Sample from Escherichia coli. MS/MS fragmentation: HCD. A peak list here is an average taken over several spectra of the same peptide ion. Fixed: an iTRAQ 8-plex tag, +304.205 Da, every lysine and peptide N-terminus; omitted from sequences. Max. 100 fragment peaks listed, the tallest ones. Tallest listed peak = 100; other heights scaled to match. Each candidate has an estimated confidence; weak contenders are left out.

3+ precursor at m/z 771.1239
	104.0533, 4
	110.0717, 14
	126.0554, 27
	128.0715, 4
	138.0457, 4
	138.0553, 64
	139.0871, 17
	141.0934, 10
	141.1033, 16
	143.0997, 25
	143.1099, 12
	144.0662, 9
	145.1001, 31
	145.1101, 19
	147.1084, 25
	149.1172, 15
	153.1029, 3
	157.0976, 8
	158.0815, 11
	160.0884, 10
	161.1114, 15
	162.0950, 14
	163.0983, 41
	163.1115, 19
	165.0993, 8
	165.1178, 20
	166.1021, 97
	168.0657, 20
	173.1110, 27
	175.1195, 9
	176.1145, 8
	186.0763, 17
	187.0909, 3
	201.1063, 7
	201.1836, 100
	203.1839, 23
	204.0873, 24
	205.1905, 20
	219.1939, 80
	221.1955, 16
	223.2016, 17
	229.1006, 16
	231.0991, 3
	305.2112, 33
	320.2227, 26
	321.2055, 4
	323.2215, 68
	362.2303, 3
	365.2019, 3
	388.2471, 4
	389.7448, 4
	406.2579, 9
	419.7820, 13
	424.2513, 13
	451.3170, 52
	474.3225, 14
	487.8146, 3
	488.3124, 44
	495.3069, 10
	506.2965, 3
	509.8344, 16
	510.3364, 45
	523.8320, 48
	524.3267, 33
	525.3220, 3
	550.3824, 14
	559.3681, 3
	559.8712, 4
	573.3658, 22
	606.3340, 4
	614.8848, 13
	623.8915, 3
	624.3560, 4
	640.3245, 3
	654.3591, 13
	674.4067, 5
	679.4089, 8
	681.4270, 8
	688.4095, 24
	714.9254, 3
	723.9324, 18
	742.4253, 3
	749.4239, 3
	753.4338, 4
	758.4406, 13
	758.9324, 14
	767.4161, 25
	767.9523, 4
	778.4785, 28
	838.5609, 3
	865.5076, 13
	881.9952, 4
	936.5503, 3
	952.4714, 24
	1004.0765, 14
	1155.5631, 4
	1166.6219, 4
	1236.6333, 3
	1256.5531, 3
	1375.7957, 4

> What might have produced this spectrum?
TKHAVTEASPMVK (0.99)

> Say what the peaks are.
{"imm. M": 104.0533, "imm. H": 110.0717, "intact tag": 305.2112, "y(4)++": 389.7448, "b(1)": 406.2579, "b(2)++": 419.7820, "y(5)-H2O++": 424.2513, "y(1)": 451.3170, "b(3)++": 488.3124, "b(4)++": 523.8320, "b(4)++ iso1": 524.3267, "y(2)": 550.3824, "b(5)++": 573.3658, "b(6)-H2O++": 614.8848, "b(6)++": 623.8915, "y(9)-H2O++": 624.3560, "b(7)-H2O++": 679.4089, "y(3)": 681.4270, "b(7)++": 688.4095, "b(8)-H2O++": 714.9254, "b(8)++": 723.9324, "b(9)-H2O++": 758.4406, "b(9)-NH3++": 758.9324, "y(4)": 778.4785, "b(2)": 838.5609, "y(5)": 865.5076, "y(6)": 936.5503, "y(8)": 1166.6219, "b(7)": 1375.7957}

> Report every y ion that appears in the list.
y1, y2, y3, y4, y5, y6 and y8.

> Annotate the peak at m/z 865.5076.
The annotation at m/z 865.5076 is y(5), which stands for the last 5 residues (SPMVK), charge 1+.